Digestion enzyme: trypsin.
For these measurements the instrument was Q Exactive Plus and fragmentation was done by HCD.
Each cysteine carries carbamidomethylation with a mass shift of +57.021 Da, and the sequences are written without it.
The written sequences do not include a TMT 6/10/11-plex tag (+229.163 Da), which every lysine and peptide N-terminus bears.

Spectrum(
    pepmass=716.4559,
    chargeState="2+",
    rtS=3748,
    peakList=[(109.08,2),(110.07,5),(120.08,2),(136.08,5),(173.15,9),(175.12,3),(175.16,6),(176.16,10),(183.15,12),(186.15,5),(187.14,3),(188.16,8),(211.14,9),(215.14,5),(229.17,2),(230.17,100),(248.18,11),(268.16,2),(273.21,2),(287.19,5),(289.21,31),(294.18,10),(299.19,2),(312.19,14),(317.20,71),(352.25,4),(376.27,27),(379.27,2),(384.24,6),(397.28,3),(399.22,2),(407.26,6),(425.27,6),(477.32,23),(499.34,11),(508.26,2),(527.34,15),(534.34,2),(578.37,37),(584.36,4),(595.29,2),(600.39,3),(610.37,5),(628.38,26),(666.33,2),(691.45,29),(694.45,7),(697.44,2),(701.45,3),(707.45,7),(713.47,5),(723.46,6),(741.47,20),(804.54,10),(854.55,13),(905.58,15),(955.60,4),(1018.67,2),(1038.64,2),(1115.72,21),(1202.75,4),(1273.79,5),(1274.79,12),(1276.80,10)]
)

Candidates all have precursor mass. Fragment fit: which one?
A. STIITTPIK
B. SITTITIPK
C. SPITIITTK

C: SPITIITTK. Per candidate, the matched b and y ions number 3 for A, 3 for B and 14 for C.

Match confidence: 90%
Annotated peaks: 183.15 [internal PI-CO], 187.14 [internal IT-CO], 211.14 [internal PI], 215.14 [internal IT], 230.17 [whole tag], 289.21 [a1], 294.18 [internal PIT-H2O], 312.19 [internal PIT], 317.20 [b1], 376.27 [y1], 425.27 [internal PITI], 477.32 [y2], 499.34 [a3], 527.34 [b3], 578.37 [y3], 600.39 [a4], 610.37 [b4-H2O], 628.38 [b4], 691.45 [y4], 707.45 [parent-H2O²⁺], 713.47 [a5], 723.46 [b5-H2O], 741.47 [b5], 804.54 [y5], 854.55 [b6], 905.58 [y6], 955.60 [b7], 1018.67 [y7], 1038.64 [b8-H2O], 1115.72 [y8]